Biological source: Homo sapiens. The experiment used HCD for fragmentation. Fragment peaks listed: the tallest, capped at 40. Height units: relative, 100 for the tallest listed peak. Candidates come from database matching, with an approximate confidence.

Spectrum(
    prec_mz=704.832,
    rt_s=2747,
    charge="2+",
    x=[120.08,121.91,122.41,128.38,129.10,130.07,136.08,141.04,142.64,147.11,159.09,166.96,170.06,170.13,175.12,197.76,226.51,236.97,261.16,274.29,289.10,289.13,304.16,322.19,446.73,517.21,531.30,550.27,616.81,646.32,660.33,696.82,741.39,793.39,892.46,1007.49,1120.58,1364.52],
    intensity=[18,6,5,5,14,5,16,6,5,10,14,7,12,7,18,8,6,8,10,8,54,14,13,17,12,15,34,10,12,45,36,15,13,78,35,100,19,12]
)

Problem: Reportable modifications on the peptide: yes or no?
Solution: Yes, it carries carbamidomethylation on C1.

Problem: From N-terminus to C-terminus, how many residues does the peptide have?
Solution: Number of residues: 11.

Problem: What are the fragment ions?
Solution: 120.08: immonium F | 175.12: y1 | 289.10: b2 | 446.73: y7(2+) | 517.21: b4 | 531.30: y4 | 646.32: y5 | 793.39: y6 | 892.46: y7 | 1007.49: y8 | 1120.58: y9

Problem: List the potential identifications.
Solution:
1. C(cam)QLDVFDNKNR	0.99